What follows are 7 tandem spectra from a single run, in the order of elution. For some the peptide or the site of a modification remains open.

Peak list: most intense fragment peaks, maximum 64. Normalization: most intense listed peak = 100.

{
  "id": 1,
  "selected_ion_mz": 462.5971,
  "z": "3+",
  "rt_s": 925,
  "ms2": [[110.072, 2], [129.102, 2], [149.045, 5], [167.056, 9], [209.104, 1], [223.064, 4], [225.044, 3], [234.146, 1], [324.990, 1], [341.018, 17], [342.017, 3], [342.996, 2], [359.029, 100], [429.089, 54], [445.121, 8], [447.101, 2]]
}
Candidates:
1. HAGKKPLHGGQQK 0.60
2. other 0.40
Marked peaks: 129.102 is y1-H2O, 110.072 is H immonium, 209.104 is b2

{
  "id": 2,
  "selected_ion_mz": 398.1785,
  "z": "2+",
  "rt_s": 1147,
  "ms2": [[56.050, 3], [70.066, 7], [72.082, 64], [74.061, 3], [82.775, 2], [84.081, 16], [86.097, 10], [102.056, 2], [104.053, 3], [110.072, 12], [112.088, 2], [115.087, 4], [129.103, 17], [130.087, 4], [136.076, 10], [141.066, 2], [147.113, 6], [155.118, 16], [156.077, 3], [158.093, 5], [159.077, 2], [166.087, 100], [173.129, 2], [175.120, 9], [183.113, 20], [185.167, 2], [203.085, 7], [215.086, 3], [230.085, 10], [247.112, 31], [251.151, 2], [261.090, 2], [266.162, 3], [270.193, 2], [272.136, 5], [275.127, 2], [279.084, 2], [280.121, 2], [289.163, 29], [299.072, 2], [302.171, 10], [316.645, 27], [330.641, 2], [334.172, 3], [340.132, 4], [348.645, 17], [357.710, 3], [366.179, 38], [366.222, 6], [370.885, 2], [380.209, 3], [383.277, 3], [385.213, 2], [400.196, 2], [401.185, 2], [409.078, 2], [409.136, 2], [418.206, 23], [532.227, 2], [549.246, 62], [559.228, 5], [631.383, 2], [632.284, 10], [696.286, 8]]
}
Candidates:
1. VM(ox)MEGGR 0.99
Marked peaks: 72.082 is V immonium, 549.246 is y5, 366.179 is precursor-CH4SO^2, 247.112 is b2, 289.163 is y3, 316.645 is y6-CH4SO^2, 418.206 is y4, 183.113 is b2-CH4SO, 348.645 is y6^2, 632.284 is y6-CH4SO, 175.120 is y1, 696.286 is y6, 272.136 is y3-NH3, 158.093 is y1-NH3, 340.132 is y6-NH3^2, 104.053 is M immonium, 261.090 is internal-ME, 400.196 is y4-H2O, 112.088 is R-NH3 immonium, 102.056 is E immonium, 279.084 is internal-M(ox)M, 275.127 is y5^2

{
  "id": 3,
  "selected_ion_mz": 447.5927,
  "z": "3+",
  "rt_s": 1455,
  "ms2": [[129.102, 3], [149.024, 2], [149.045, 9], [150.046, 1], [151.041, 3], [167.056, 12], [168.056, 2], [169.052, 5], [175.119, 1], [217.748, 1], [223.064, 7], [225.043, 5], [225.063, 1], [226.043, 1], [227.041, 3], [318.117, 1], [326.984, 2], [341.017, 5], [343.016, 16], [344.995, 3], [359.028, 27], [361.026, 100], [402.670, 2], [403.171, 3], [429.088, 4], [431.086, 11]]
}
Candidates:
1. (ac)-AASTAAGKQRIPK 0.60
2. other 0.40
Marked peaks: 129.102 is y1-H2O

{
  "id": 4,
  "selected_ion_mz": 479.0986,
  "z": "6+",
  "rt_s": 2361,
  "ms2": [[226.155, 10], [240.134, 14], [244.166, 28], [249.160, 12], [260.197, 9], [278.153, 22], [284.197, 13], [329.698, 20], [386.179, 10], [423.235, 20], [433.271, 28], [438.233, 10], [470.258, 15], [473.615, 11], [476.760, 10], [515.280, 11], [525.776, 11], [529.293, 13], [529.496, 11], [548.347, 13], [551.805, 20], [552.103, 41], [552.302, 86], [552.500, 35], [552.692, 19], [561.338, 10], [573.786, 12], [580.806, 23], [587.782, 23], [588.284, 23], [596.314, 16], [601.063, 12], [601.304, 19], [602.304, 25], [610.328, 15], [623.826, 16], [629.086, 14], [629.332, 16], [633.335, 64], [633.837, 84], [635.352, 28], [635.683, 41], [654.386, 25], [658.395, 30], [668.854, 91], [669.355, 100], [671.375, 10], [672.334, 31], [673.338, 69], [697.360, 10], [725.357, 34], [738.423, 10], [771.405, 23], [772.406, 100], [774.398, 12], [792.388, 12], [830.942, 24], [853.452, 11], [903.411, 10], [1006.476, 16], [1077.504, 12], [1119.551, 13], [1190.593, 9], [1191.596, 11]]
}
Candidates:
1. IDNRPLEKPYIREEDKSKPGFLPK 0.60
2. other 0.40
Marked peaks: 635.683 is y16^3 isotope, 658.395 is y6, 244.166 is y2, 635.352 is y16^3, 329.698 is y6^2, 596.314 is b5, 561.338 is y5, 226.155 is y2-H2O
Looks chimeric with: ALVAYYQK (2+, m/z 478.27): 284.197 is b3, 438.233 is y3, 672.334 is y5, 771.405 is y6

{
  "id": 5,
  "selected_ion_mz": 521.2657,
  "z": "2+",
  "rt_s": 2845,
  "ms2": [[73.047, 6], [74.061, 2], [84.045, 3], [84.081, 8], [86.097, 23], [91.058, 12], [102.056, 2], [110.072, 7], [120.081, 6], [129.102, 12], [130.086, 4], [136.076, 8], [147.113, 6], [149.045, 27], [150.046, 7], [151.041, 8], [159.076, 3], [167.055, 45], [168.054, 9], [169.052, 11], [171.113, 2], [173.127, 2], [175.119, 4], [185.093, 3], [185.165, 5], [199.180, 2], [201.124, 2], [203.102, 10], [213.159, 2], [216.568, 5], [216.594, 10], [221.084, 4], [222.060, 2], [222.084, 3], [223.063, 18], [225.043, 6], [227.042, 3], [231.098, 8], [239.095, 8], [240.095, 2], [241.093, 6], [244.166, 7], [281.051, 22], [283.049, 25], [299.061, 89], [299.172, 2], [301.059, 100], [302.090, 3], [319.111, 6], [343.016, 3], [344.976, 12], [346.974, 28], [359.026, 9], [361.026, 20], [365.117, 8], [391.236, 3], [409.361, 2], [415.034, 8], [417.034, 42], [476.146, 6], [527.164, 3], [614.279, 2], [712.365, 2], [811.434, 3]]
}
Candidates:
1. TEVTGYFPK 0.90
Marked peaks: 129.102 is y1-H2O, 203.102 is a2, 231.098 is b2, 136.076 is Y immonium, 84.081 is K-NH3 immonium, 244.166 is y2, 147.113 is y1, 120.081 is F immonium, 130.086 is y1-NH3, 811.434 is y7, 84.045 is E-H2O immonium, 391.236 is y3, 74.061 is a1, 102.056 is E immonium, 712.365 is y6

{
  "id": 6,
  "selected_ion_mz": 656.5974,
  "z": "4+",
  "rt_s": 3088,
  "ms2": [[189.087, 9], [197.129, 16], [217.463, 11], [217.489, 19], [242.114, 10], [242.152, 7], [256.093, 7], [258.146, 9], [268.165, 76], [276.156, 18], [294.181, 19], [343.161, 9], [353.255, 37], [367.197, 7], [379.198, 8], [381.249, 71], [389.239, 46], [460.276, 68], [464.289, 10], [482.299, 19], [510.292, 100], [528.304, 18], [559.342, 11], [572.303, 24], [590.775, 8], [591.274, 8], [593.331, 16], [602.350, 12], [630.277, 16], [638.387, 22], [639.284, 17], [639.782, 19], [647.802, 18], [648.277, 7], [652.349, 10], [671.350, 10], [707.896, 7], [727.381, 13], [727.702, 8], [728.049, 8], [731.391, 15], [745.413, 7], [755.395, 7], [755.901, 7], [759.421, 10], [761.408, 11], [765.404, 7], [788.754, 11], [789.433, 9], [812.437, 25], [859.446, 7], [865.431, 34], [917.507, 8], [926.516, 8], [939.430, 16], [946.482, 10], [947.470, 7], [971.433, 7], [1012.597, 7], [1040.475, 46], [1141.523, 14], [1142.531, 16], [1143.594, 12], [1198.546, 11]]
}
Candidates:
1. STAALHQENNKIKELSQEVENLK 0.90
Marked peaks: 812.437 is y21^3, 731.391 is y6, 727.381 is y18^3, 602.350 is y5, 788.754 is y20^3, 242.114 is b3-H2O, 946.482 is y8, 189.087 is b2, 859.446 is y7

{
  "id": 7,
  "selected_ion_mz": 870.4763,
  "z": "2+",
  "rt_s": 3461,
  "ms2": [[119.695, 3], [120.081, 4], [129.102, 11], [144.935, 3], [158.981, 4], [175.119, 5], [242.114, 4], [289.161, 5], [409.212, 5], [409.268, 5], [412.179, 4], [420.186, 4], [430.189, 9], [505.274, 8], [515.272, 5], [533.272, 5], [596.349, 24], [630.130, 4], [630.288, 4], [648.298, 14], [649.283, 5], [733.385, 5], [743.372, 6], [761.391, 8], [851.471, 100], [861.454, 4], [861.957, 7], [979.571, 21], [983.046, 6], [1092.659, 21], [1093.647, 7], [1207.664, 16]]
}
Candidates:
1. AFGSGIDIKPGTPPIGGR 0.90
Marked peaks: 851.471 is y9, 596.349 is y6, 1092.659 is y11, 979.571 is y10, 1207.664 is y12, 648.298 is b7, 505.274 is a6, 861.957 is precursor-NH3^2, 743.372 is b8-H2O, 175.119 is y1, 289.161 is y3, 533.272 is b6, 420.186 is b5, 630.288 is b7-H2O, 120.081 is F immonium

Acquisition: Derived from Mus musculus. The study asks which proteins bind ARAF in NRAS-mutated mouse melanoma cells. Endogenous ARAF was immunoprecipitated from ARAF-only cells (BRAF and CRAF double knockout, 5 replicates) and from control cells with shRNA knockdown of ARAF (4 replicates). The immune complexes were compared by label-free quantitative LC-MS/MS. Recorded for this sample: strain: NRAS-mutated mouse melanoma cells; material: cultured melanoma cells; medium: HAM F-12 with 10% fetal bovine serum; extract: anti-ARAF immunoprecipitation, on-bead tryptic digest. enzyme=trypsin. Instrument: Q Exactive HF-X (fragmentation by HCD).